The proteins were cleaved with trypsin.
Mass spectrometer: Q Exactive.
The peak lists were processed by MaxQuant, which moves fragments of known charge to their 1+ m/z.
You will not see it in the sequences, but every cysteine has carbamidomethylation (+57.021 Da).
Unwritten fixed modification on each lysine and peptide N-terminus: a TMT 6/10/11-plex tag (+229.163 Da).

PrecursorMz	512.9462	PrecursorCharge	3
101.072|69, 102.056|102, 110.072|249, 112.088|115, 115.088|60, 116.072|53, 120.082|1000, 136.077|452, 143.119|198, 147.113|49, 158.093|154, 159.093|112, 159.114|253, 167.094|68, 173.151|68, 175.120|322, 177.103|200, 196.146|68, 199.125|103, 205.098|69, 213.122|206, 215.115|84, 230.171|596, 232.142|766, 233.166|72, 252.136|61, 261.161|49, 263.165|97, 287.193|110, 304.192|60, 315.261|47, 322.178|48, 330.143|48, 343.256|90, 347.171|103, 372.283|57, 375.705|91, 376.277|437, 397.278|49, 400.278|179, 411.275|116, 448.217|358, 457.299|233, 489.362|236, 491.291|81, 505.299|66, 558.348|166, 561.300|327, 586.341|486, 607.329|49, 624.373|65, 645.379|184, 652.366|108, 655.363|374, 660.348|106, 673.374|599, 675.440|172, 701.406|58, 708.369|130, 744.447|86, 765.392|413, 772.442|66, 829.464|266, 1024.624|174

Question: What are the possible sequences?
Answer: GLGESVGFITDGR
Reliability: secure, 99%
Alternative assignments: n/a

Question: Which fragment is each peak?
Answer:
E immonium	102.056
R-NH3 immonium	112.088
F immonium	120.082
y1-NH3	158.093
y1	175.120
internal GF-CO	177.103
internal GF	205.098
y2-NH3	215.115
whole tag	230.171
y2	232.142
internal FI-CO	233.166
internal FI	261.161
b1	287.193
y3-NH3	330.143
y3	347.171
a2	372.283
b2	400.278
y4	448.217
b3	457.299
a4	558.348
y5	561.300
b4	586.341
a5	645.379
b5-H2O	655.363
b5	673.374
y6	708.369
a6	744.447
y7	765.392
b6	772.442
b7	829.464

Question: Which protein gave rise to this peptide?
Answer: Dihydroxy-acid dehydratase (ilvD, Q0K7F8), residues 459 to 471.

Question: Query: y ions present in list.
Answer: y1, y2, y3, y4, y5, y6 and y7.